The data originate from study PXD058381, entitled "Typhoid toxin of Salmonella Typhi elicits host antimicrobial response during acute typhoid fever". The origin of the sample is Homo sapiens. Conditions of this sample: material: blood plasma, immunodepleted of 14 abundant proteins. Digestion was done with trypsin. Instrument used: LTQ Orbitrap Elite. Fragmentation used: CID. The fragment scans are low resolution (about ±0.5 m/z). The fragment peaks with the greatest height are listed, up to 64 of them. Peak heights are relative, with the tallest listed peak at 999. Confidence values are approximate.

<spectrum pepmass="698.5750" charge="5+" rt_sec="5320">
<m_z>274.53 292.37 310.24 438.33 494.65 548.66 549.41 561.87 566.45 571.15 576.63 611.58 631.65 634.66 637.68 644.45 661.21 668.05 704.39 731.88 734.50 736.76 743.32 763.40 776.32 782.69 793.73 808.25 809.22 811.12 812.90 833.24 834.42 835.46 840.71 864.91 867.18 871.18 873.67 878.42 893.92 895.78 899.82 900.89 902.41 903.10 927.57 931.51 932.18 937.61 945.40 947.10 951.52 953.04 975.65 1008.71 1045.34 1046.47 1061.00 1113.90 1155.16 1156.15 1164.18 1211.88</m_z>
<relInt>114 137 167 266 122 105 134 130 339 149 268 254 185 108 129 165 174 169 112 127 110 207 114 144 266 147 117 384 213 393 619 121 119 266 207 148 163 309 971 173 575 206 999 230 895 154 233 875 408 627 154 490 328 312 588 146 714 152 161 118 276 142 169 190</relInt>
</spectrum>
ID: LKKPVAFSDYIHPVC(cam)LPDRETAASLLQAGYK selected as M+1
Conf.: 0.75
Lower-ranked matches: LKKPVAFSDYIHPVC(cam)LPDRETAASLLQ(deam)AGYK, probability 0.10
The 1 Da shift has two readings: isotope or deamidation.
Protein's organism: Homo sapiens
Annotated peaks (best match): y2 = 310.24 | y4 = 438.33 | b5-NH3 or y5-NH3 = 549.41 | y11^2 = 561.87 | y5 or b5 = 566.45 | b6 = 637.68 | y16^2 = 867.18 | b15^2 = 878.42 | b24^3 = 899.82 | y24^3 = 902.41 | b25^3 = 937.61 | y17^2 = 947.10 | y25^3 = 951.52 | y19^2 = 1045.34 | y20^2 = 1113.90